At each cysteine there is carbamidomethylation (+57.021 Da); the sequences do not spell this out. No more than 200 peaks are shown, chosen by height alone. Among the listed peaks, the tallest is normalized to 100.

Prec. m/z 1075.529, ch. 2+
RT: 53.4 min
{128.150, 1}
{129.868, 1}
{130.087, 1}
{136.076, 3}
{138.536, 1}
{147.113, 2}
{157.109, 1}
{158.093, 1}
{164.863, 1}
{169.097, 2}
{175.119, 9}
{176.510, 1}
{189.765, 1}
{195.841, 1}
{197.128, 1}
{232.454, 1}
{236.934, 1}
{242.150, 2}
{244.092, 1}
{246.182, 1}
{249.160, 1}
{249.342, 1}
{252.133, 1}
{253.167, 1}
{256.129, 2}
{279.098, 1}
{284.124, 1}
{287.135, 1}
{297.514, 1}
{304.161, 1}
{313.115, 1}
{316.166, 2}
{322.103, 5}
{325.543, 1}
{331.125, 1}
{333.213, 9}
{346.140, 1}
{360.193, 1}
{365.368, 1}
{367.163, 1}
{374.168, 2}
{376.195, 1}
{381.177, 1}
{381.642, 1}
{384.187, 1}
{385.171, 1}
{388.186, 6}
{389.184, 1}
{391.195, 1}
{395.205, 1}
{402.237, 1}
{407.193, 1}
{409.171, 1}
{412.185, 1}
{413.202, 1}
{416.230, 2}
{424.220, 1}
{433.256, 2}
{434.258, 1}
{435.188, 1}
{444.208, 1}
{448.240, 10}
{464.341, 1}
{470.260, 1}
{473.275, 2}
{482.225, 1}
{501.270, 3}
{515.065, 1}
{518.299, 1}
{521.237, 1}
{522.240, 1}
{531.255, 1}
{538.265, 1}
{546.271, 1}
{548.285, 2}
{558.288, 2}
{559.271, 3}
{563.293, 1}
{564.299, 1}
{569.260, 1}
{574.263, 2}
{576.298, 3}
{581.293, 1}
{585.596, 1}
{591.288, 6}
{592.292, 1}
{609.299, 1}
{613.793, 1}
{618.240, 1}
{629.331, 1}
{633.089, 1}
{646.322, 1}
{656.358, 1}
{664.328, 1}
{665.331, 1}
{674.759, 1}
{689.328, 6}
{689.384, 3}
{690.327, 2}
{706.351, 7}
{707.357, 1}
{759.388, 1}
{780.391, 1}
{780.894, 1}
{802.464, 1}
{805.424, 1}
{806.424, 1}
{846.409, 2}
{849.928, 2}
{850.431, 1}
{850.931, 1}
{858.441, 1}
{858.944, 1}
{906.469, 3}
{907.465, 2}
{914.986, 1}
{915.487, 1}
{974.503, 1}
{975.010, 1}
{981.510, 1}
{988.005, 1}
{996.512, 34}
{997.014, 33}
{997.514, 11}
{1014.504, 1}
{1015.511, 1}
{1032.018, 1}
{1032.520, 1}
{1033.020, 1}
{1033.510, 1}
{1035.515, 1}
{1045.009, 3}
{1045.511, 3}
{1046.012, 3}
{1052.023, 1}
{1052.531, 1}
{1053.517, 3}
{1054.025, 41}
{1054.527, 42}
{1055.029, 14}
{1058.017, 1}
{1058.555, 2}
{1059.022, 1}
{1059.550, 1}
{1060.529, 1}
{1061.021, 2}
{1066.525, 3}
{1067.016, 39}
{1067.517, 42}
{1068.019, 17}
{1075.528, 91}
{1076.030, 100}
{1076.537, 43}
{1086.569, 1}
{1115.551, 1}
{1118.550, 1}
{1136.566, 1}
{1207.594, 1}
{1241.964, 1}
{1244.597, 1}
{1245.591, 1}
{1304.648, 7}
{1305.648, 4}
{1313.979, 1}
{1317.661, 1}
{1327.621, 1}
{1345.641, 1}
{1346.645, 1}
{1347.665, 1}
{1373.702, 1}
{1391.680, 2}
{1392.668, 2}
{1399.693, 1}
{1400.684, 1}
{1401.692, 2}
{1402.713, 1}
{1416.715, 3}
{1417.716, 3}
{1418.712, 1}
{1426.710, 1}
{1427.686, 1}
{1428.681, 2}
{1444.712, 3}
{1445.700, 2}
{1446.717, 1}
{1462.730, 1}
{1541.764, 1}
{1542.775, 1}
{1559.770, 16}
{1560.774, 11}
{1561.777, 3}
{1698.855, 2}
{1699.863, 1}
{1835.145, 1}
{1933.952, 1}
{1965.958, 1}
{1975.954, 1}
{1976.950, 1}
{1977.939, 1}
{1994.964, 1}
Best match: [Carbamyl]-DYIRPASPATETVPAFSER (prob. 0.99)
PTMs: carbamylation on the N-terminus
Calculated mass: 2149.0440 Da
Species: Homo sapiens
Precursor neutral mass: 2149.043 Da
Stretches of unproven order: none
Peak identities: 175.119 [y1] | 304.161 [y2] | 391.195 [y3] | 538.265 [y4] | 609.299 [y5] | 706.351 [y6] | 805.424 [y7] | 906.469 [y8] | 1035.515 [y9] | 1136.566 [y10] | 1207.594 [y11] | 1304.648 [y12] | 1391.680 [y13] | 1462.730 [y14] | 1559.770 [y15] | 780.391 [y15^2] | 858.441 [y16^2] | 914.986 [y17^2] | 996.512 [y18^2] | 322.103 [b2] | 435.188 [b3] | 591.288 [b4] | 759.388 [b6] | 846.409 [b7] | 1014.504 [b9] | 1115.551 [b10] | 558.288 [b10^2] | 1244.597 [b11] | 1345.641 [b12] | 1444.712 [b13] | 1541.764 [b14] | 1975.954 [b18] | 157.109 [y1-18] | 158.093 [y1-17] | 287.135 [y2-17] | 374.168 [y3-17] | 521.237 [y4-17] | 689.328 [y6-17] | 1118.550 [y10-18] | 1698.855 [y16-17] | 849.928 [y16-17^2] | 988.005 [y18-17^2] | 574.263 [b4-17] | 613.793 [b11-18^2] | 1327.621 [b12-18] | 664.328 [b12-18^2] | 1426.710 [b13-18] | 1427.686 [b13-17] | 407.193 [a3] | 563.293 [a4] | 1416.715 [a13] | 1066.525 [precursor-18^2] | 1067.016 [precursor-17^2] | 1075.528 [precursor^2] | 169.097 [internal PA] | 197.128 [internal VP] | 256.129 [internal PAS] | 316.166 [internal PAF] | 424.220 [internal PASPA] | 433.256 [internal YIR] | 136.076 [imm. Y] | 434.258 [internal YIR 13C] | 522.240 [y4-17 13C] | 564.299 [a4 13C] | 592.292 [b4 13C] | 690.327 [y6-17 13C] | 707.357 [y6 13C] | 780.894 [y15^2 13C] | 806.424 [y7 13C] | 850.431 [y16-17^2 13C] | 850.931 [y16-17^2 13C2] | 858.944 [y16^2 13C] | 907.465 [y8 13C] | 915.487 [y17^2 13C] | 997.014 [y18^2 13C] | 997.514 [y18^2 13C2] | 1067.517 [precursor-17^2 13C] | 1068.019 [precursor-17^2 13C2] | 1076.030 [precursor^2 13C] | 1076.537 [precursor^2 13C2] | 1245.591 [b11 13C] | 1305.648 [y12 13C] | 1346.645 [b12 13C] | 1417.716 [a13 13C] | 1418.712 [a13 13C2] | 1428.681 [b13-17 13C] | 1542.775 [b14 13C] | 1560.774 [y15 13C] | 1561.777 [y15 13C2] | 1699.863 [y16-17 13C] | 1976.950 [b18 13C] | 1977.939 [b18 13C2]

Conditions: The sample was prepared from Homo sapiens. MS2 fragmentation method: HCD.